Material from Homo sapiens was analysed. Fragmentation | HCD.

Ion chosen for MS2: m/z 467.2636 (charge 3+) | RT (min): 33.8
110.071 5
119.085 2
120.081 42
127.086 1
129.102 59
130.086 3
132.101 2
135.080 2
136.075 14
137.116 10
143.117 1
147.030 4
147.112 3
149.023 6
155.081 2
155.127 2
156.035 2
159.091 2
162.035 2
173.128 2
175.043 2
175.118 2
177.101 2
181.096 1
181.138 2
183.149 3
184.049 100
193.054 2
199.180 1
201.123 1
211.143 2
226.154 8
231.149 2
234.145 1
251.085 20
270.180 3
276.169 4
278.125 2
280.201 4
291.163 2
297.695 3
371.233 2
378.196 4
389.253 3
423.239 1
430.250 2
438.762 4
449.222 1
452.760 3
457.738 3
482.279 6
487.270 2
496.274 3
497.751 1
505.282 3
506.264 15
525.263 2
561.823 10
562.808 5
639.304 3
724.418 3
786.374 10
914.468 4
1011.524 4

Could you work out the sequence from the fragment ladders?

Precursor m/z = 467.2636, charge = 3+, neutral mass = 1398.769 Da.

y ladder (C-terminus first), start = water + proton (19.018):
y1 147.112: +128.094 = K
y2 234.145: +87.033 = S
y3 291.163: +57.018 = G
y4 378.196: +87.033 = S
y5 525.263: +147.067 = F
y6 639.304: +114.041 = N
y7 786.374: +147.070 = F
y8 914.468: +128.094 = K
y9 1011.524: +97.056 = P
Last y ion to MH+: 388.25 = a gap of unknown composition

Start at 1.007 (a proton) and follow the b series from the N-terminus:
b2 276.169: +275.162 = a gap that fits F + K (order open)
b3 389.253: +113.084 = L/I

That gives (275.162 Da)LPKFNFSGSK; these steps do not settle the rest. L is written for L/I.

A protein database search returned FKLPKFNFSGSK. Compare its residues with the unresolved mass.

275.162 Da is FK, whose residues add up to 275.163.
Calculated mass 1398.766 Da; observed 1398.769 Da.

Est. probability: 0.99
Labelled peaks: 129.102 y(1)-H2O; 120.081 immonium F; 506.264 y(9)^2; 786.374 y(7); 562.808 y(10)^2; 276.169 b(2); 914.468 y(8); 378.196 y(4); 1011.524 y(9); 147.112 y(1); 457.738 y(8)^2; 389.253 b(3); 639.304 y(6); 130.086 y(1)-NH3; 291.163 y(3); 525.263 y(5); 449.222 y(8)-NH3^2; 497.751 y(9)-NH3^2; 234.145 y(2)